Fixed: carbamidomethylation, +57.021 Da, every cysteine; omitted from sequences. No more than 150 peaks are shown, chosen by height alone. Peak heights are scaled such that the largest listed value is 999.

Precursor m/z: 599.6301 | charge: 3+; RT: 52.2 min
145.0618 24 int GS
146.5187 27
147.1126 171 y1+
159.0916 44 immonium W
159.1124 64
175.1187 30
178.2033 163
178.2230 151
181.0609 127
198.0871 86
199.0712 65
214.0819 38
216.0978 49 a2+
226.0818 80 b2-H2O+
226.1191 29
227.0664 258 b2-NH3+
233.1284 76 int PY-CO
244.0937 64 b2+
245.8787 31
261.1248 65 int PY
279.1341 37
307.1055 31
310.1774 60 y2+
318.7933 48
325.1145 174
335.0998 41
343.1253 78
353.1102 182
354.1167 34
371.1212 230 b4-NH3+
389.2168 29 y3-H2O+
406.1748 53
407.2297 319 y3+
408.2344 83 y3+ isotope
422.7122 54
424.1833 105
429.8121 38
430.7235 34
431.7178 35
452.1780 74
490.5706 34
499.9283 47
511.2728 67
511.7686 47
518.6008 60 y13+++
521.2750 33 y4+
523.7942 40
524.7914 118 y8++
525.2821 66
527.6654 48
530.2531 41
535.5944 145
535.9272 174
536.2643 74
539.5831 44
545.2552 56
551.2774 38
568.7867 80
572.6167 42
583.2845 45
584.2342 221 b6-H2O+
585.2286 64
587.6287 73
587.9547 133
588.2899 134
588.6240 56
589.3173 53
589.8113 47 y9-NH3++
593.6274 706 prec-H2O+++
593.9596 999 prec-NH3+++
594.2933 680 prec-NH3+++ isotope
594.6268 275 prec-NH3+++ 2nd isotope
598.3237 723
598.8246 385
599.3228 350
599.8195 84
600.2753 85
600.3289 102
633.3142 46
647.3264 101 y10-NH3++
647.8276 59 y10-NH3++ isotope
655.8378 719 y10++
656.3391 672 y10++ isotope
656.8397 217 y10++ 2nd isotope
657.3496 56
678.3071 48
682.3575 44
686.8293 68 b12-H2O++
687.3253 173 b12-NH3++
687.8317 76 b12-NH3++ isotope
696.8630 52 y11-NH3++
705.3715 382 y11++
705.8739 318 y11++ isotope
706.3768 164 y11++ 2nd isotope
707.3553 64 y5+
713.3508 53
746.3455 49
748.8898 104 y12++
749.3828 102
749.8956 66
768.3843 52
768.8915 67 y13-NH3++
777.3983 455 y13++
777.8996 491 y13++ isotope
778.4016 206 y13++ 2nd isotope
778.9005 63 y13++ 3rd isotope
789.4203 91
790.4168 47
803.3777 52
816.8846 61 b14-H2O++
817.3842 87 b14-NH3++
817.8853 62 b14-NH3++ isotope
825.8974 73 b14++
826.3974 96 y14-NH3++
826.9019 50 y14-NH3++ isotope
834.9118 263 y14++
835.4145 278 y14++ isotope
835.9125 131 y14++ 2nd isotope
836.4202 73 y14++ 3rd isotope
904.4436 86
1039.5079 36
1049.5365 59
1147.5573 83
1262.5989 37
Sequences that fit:
#1 QDGSVDFGRKWNPYK: 99%
Formula: C81H117N23O24
Calculated mass: 1795.8642 Da
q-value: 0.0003
Measured neutral mass: 1795.868 Da

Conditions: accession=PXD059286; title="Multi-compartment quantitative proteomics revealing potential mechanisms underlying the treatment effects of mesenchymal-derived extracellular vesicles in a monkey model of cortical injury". Sample: Macaca mulatta. The sample: material: depleted plasma; health: cortical injury of primary motor cortex; time: 14 days after injury (before second infusion). Proteolysis was carried out with trypsin. Fragmentation was carried out by HCD, with Orbitrap Fusion Lumos as the instrument.